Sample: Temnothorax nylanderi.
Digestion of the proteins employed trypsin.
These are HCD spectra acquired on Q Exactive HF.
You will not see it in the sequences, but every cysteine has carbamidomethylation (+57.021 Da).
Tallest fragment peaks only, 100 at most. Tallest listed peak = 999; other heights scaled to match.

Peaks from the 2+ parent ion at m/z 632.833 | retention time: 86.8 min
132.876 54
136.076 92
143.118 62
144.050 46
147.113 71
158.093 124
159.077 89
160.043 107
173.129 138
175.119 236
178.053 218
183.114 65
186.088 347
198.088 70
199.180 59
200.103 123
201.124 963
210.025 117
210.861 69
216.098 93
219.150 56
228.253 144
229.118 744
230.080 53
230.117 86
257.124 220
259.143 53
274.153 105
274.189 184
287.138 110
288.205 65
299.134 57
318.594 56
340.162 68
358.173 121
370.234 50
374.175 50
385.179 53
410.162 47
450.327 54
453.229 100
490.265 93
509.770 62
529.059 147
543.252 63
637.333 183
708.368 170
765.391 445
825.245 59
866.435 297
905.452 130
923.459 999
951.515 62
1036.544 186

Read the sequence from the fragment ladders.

Since the precursor at m/z 632.833 has charge 2+, its neutral mass is 1263.651 Da.

y series, read from the C-terminus, beginning at water plus a proton (19.018):
y1 175.119: +156.101 = R
y2 274.189: +99.070 = V
y4 490.265: +216.076 = a gap, perhaps D + T, or E + S
y5 637.333: +147.068 = F
y6 708.368: +71.035 = A
y7 765.391: +57.023 = G
y8 866.435: +101.044 = T
y9 923.459: +57.024 = G
y10 1036.544: +113.085 = L/I
From the last y ion to the whole peptide (MH+): 228.11 = a gap, perhaps D + L/I, or E + V

Partial sequence: [228.11]LGTGAF[216.076]VR. I and L are not distinguished.

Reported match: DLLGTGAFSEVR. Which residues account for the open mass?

Gap 228.11 -> DL (228.111)
Gap 216.076 -> SE (216.075)
Peptide mass: 1263.646 Da (calculated).

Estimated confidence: very strong, 99%
Fragment ions: y1 (175.119), y2 (274.189), y4 (490.265), y5 (637.333), y6 (708.368), y7 (765.391), y8 (866.435), y9 (923.459), y10 (1036.544), b2 (229.118), y1-NH3 (158.093), y9-H2O (905.452), y9-H2O²⁺ (453.229), y10-H2O²⁺ (509.770), a2 (201.124), internal-GT (159.077), internal-GTG-H2O (198.088), internal-GTG (216.098), internal-GTGA (287.138)